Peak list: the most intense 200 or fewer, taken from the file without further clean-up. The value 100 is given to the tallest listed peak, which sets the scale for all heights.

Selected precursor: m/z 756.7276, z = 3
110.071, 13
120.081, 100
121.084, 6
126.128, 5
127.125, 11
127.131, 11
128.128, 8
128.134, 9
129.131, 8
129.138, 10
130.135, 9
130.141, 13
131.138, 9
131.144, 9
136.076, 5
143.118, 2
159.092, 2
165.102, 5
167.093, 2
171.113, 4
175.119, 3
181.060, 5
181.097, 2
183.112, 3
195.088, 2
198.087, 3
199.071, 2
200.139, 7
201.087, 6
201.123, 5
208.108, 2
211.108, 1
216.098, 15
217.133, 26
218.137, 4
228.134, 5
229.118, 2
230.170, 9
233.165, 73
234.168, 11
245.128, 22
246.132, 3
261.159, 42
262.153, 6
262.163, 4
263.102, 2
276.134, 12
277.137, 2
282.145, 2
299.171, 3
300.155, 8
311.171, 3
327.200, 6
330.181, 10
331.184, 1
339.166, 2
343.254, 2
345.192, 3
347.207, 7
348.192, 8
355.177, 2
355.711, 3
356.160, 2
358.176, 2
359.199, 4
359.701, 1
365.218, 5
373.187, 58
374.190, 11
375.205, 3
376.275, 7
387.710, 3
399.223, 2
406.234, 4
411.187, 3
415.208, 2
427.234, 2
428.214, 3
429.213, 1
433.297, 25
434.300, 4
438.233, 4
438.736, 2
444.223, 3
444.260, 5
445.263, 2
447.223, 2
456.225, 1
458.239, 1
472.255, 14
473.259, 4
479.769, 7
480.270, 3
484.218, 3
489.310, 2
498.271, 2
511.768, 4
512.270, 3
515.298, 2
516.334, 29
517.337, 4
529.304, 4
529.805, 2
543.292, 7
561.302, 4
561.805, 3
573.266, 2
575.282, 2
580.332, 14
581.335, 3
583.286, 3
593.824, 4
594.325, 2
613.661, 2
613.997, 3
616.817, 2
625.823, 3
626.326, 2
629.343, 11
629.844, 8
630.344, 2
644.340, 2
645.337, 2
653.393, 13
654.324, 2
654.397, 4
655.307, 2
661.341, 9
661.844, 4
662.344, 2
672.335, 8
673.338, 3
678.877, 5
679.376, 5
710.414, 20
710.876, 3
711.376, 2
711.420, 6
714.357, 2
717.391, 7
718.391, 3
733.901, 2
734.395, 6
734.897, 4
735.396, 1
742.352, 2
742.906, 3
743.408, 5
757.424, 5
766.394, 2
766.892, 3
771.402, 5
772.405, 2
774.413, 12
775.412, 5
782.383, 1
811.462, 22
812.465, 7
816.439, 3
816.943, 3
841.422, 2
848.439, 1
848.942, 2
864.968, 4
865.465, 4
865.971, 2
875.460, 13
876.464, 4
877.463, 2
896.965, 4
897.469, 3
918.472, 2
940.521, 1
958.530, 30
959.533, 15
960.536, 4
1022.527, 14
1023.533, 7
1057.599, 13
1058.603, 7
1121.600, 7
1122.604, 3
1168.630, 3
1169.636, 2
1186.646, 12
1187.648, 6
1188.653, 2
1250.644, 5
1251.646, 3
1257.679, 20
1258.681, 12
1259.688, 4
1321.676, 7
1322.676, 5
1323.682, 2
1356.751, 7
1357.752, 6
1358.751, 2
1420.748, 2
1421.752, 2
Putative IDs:
* FLSQPFQVAEVFTGHM(ox)GK(tmt): 99%
Elemental formula: C102[13C]4H159N24[15N]O28S
Intensity explained: 88%
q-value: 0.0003
Organism: Mus musculus
Observed mass: 2267.161 Da
Residues the ladder does not order: F1-L2, P5-Q7
Peak annotations: 376.275: y1 +K(tmt); 433.297: y2 +G; 580.332: y3 +M(ox); 717.391: y4 +H; 359.199: y4++; 774.413: y5 +G; 387.710: y5++; 875.460: y6 +T; 438.233: y6++; 1022.527: y7 +F; 511.768: y7++; 1121.600: y8 +V; 561.302: y8++; 1250.644: y9 +E; 625.823: y9++; 1321.676: y10 +A; 661.341: y10++; 1420.748: y11 +V; 710.876: y11++; 896.965: y14++ +PFQ; 261.159: b2 +FL; 348.192: b3 +S; 516.334: y3-CH4SO; 653.393: y4-CH4SO; 327.200: y4-CH4SO++; 710.414: y5-CH4SO; 355.711: y5-CH4SO++; 811.462: y6-CH4SO; 406.234: y6-CH4SO++; 958.530: y7-CH4SO; 479.769: y7-CH4SO++; 1057.599: y8-CH4SO; 529.304: y8-CH4SO++; 1186.646: y9-CH4SO; 593.824: y9-CH4SO++; 616.817: y9-H2O++; 1257.679: y10-CH4SO; 629.343: y10-CH4SO++; 1356.751: y11-CH4SO; 678.877: y11-CH4SO++; 766.394: y12-NH3++; 864.968: y14-CH4SO++; 330.181: b3-H2O; 458.239: b4-H2O; 233.165: a2; 735.396: prec-CH4SO+++; 143.118: VA-CO internal; 167.093: GH-CO internal; 171.113: VA internal; 183.112: LS-H2O internal; 195.088: GH internal; 198.087: SQ-H2O internal; 200.139: QV-CO internal; 201.087: AE internal; 201.123: LS internal; 211.108: EV-H2O internal; 216.098: SQ internal; 217.133: PF-CO internal; 228.134: QV internal; 229.118: EV internal; 245.128: PF internal; 276.134: FQ internal; 282.145: VAE-H2O internal; 299.171: QVA internal; 300.155: VAE internal; 373.187: QPF internal; 375.205: FQV internal; 399.223: VAEV internal; 428.214: QVAE internal; 447.223: AEVF internal; 472.255: PFQV internal; 543.292: PFQVA internal; 672.335: PFQVAE internal; 110.071: immonium H; 120.081: immonium F; 230.170: whole tag; 126.128: reporter; 127.125: reporter; 127.131: reporter; 128.128: reporter; 128.134: reporter; 129.131: reporter; 129.138: reporter; 130.135: reporter; 130.141: reporter; 131.138: reporter; 131.144: reporter; 121.084: immonium F iso1; 218.137: PF-CO internal iso1; 234.168: a2 iso1; 246.132: PF internal iso1; 262.163: b2 iso1; 277.137: FQ internal iso1; 331.184: b3-H2O iso1; 359.701: y4++ iso1; 374.190: QPF internal iso1; 429.213: QVAE internal iso1; 434.300: y2 iso1; 438.736: y6++ iso1; 473.259: PFQV internal iso1; 480.270: y7-CH4SO++ iso1; 512.270: y7++ iso1; 517.337: y3-CH4SO iso1; 529.805: y8-CH4SO++ iso1; 561.805: y8++ iso1; 581.335: y3 iso1; 594.325: y9-CH4SO++ iso1; 626.326: y9++ iso1; 629.844: y10-CH4SO++ iso1; 630.344: y10-CH4SO++ iso2; 654.397: y4-CH4SO iso1; 661.844: y10++ iso1; 662.344: y10++ iso2; 673.338: PFQVAE internal iso1; 679.376: y11-CH4SO++ iso1; 711.376: y11++ iso1; 711.420: y5-CH4SO iso1; 718.391: y4 iso1; 766.892: y12-NH3++ iso1; 775.412: y5 iso1; 812.465: y6-CH4SO iso1; 865.465: y14-CH4SO++ iso1; 865.971: y14-CH4SO++ iso2; 876.464: y6 iso1; 877.463: y6 iso2; 897.469: y14++ iso1; 959.533: y7-CH4SO iso1; 960.536: y7-CH4SO iso2; 1023.533: y7 iso1; 1058.603: y8-CH4SO iso1; 1122.604: y8 iso1; 1187.648: y9-CH4SO iso1; 1188.653: y9-CH4SO iso2; 1251.646: y9 iso1; 1258.681: y10-CH4SO iso1; 1259.688: y10-CH4SO iso2; 1322.676: y10 iso1; 1323.682: y10 iso2; 1357.752: y11-CH4SO iso1; 1358.751: y11-CH4SO iso2; 1421.752: y11 iso1

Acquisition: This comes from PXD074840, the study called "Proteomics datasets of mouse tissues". The sample derives from Mus musculus. Experimental condition: strain: C57BL/6N; sex: male and female mixed in TMT set. Protein digestion was performed with trypsin. The instrument was Orbitrap Exploris 240, and the fragmentation method was HCD.